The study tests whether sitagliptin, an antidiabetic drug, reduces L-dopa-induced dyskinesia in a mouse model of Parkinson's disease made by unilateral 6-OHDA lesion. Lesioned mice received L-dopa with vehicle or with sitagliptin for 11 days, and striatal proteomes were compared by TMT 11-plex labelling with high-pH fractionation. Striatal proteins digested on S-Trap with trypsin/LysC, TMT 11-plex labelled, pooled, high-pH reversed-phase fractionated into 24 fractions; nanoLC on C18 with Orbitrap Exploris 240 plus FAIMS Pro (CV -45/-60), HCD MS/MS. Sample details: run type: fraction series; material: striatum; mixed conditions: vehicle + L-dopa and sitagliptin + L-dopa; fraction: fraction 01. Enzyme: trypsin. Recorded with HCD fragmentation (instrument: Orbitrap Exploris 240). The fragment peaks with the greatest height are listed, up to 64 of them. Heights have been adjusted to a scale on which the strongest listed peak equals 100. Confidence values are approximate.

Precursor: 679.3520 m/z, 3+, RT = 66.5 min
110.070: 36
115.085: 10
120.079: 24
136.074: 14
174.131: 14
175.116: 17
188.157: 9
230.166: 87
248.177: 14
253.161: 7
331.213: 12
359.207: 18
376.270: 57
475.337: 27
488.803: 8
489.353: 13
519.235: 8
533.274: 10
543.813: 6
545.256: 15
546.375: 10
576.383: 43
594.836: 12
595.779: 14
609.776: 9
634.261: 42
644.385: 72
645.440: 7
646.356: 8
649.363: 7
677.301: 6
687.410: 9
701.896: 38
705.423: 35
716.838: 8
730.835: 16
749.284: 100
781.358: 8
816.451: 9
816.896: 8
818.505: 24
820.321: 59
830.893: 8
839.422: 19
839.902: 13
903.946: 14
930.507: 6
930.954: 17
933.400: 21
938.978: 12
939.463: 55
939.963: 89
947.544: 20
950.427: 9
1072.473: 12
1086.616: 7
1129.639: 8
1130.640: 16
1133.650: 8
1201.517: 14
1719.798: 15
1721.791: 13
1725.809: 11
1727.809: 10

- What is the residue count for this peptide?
  13 residues.

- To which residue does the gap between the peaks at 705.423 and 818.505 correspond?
  The residue matching the gap of 113.082 is leucine or isoleucine (L/I), residue mass 113.084.

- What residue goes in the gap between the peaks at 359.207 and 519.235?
  Gap: 160.028 | Match: cysteine (C) with carbamidomethylation | Residue mass: 160.031

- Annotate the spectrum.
  376.270 (y1 +K(tmt)), 475.337 (y2 +V), 576.383 (y3 +T), 705.423 (y4 +E), 818.505 (y5 +L), 947.544 (y6 +E), 644.385 (y9++ +ALR), 701.896 (y10++ +N(deam)), 839.422 (y12++ +C(cam)D), 359.207 (b1 +(tmt)-E), 519.235 (b2 +C(cam)), 634.261 (b3 +D), 749.284 (b4 +N(deam)), 820.321 (b5 +A), 933.400 (b6 +L), 545.256 (b7++ +R), 609.776 (b8++ +E), 730.835 (b10++ +LE), 781.358 (b11++ +T), 830.893 (b12++ +V), 687.410 (y4-H2O), 1086.616 (y7-NH3), 543.813 (y7-NH3++), 1072.473 (b7-NH3), 1201.517 (b8-NH3), 331.213 (a1), 230.166 (cleaved tag)

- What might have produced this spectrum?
  - (tmt)-EC(cam)DN(deam)ALRELETVK(tmt)	0.99

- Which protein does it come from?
  Talin-2 (Tln2, Q71LX4), residues 1365 to 1377.

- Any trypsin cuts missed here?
  Missed cleavage count: 1; located after R7.

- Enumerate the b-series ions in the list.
  b1, b2, b3, b4, b5, b6, b7, b8, b10, b11 and b12.

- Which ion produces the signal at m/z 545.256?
  The annotation at m/z 545.256 is b7++, which stands for the first 7 residues (ECDNALR), charge 2+.